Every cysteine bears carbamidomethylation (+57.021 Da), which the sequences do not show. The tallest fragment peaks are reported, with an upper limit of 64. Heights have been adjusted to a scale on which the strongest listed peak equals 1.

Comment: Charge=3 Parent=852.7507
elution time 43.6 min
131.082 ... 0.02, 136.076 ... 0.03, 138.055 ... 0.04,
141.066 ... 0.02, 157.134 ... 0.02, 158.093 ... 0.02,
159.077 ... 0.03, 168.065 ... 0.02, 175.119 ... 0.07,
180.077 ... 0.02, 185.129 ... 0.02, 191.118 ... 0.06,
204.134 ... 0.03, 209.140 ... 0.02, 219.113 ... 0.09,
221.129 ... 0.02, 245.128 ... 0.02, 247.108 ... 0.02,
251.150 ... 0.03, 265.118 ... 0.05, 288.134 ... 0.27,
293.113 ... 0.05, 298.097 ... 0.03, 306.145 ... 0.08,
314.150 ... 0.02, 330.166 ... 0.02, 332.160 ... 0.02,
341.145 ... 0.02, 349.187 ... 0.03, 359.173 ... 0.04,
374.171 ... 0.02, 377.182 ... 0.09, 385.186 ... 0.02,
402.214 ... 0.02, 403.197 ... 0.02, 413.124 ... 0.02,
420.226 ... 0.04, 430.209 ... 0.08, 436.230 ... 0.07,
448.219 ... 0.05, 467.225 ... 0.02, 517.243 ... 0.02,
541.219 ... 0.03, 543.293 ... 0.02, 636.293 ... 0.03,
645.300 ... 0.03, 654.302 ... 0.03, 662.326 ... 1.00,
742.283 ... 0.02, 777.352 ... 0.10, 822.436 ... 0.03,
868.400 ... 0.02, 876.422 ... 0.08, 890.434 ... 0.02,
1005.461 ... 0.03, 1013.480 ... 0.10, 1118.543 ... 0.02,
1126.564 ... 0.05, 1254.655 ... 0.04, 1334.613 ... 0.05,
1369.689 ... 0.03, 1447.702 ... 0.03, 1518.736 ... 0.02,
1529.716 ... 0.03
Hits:
1. GTFAALSELHCDKLHVDPENFR (very high, 99%)
Mods: only the fixed ones | Calculated monoisotopic mass: 2555.2227 Da | Error: +3.0 ppm | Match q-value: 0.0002 | Source protein: Hemoglobin subunit beta (HBB, P02062) | Location: 83-104 | Species: Equus caballus | Measured neutral mass: 2555.230 Da | Order not shown by the fragments: G1-T2, L6-H10, P18-E19, N20-F21
Peak assignments:
131.082 → a2
141.066 → b2-H2O
157.134 → AL-CO internal
158.093 → y1-NH3
159.077 → b2
175.119 → y1
185.129 → AL internal
191.118 → FA-CO internal
219.113 → FA internal
251.150 → LH internal
288.134 → b3-H2O
298.097 → HC internal
306.145 → b3
330.166 → LSE internal
341.145 → PEN internal
349.187 → a4
359.173 → b4-H2O
377.182 → b4
413.124 → HCD internal
420.226 → a5
430.209 → b5-H2O
436.230 → y3
448.219 → b5
467.225 → SELH internal
517.243 → CDKL internal
541.219 → HCDK internal
543.293 → b6-H2O
645.300 → y5-NH3
662.326 → y5
777.352 → y6
876.422 → y7
1013.480 → y8
1126.564 → y9
1254.655 → y10
1369.689 → y11
1529.716 → y12

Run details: Origin (species): Equus caballus. Conditions of this sample: material: synovial fluid; health: osteoarthritis; extract: ProteoMiner low-abundance protein enrichment, on-bead tryptic digest. Proteins were cut into peptides with trypsin. These spectra were measured on Q Exactive.